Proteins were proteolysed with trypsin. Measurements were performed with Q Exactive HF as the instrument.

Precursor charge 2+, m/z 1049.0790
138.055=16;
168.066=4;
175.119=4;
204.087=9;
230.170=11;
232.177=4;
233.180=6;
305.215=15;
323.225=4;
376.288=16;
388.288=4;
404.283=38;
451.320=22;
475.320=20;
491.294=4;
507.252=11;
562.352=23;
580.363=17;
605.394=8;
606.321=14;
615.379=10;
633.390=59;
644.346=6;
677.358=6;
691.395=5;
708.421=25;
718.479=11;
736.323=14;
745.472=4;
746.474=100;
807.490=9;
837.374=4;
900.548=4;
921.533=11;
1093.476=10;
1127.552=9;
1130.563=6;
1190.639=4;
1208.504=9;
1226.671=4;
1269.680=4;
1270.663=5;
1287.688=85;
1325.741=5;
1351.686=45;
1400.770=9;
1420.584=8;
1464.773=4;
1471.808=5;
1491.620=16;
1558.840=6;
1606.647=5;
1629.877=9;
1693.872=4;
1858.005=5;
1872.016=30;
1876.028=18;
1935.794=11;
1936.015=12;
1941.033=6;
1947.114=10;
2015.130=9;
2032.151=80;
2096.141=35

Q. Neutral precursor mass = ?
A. 2096.143 Da, from (m/z − 1.00728) × 2.

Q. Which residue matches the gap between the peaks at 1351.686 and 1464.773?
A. The spacing of 113.087 matches leucine or isoleucine (L/I), whose residue mass is 113.084.

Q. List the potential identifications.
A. [TMTpro]-VASALPGM[Oxidation]ENVQEK[TMTpro] (99%)

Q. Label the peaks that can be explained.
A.
y1+: 451.32
y2+: 580.36
y3+: 708.42
y4+: 807.49
y5+: 921.53
y9+: 1351.69
y10+: 1464.77
y13+: 1693.87
b1+: 404.28
b2+: 475.32
b3+: 562.35
b4+: 633.39
b5+: 746.47
b7+: 900.55
y3-NH3+: 691.40
y8-CH4SO+: 1190.64
y9-CH4SO+: 1287.69
y10-CH4SO+: 1400.77
y11-CH4SO+: 1471.81
y12-CH4SO+: 1558.84
y13-CH4SO+: 1629.88
b4-H2O+: 615.38
b10-CH4SO+: 1226.67
b11-CH4SO+: 1325.74
a1+: 376.29
a4+: 605.39
a5+: 718.48
tag ion: 305.22

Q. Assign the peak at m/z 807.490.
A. The peak at m/z 807.490 comes from y4+, that is, the last 4 residues (VQEK), charge 1+.

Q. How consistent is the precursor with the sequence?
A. From the calculated m/z, 1049.0789, an error of +0.1 ppm follows.